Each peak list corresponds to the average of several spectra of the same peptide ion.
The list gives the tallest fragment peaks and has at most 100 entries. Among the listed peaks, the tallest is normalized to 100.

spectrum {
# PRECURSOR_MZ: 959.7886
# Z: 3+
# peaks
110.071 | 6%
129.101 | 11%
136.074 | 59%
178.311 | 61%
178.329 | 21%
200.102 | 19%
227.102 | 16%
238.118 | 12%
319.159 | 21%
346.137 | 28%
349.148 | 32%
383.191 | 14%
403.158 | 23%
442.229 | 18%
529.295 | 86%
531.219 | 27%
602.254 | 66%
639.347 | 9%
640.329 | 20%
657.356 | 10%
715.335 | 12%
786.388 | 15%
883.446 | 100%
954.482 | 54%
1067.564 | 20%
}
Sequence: Q[Gln->pyro-Glu]AYGQALAM[Oxidation]YHGQTYQIAPEQPLGDK
Estimated probability: 90%
PTMs: cyclisation to pyroglutamate on Q1 and oxidation on M9
Formula: C128H189N33O41S
Theoretical neutral mass: 2876.3439 Da
Explained intensity: 86%
Bonds covered: 11 of 25
From protein: Intermembrane phospholipid transport system binding protein MlaC (mlaC, P0ADV7)
Position in protein: 103-128
Taxon: Escherichia coli
Fragment matches: 110.071 -> Imm-H, 129.101 -> y1-H2O, 136.074 -> Imm-Y, 200.102 -> internal-QA, 227.102 -> internal-PE, 319.159 -> y3, 346.137 -> b3, 349.148 -> internal-YGQ, 383.191 -> internal-PLGD, 403.158 -> b4, 442.229 -> y8++, 529.295 -> y5, 531.219 -> b5, 602.254 -> b6, 639.347 -> y6-H2O, 640.329 -> y6-NH3, 657.356 -> y6, 715.335 -> b7, 883.446 -> y8, 954.482 -> y9, 1067.564 -> y10

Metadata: Species of origin: Escherichia coli. Method used for fragmentation: HCD.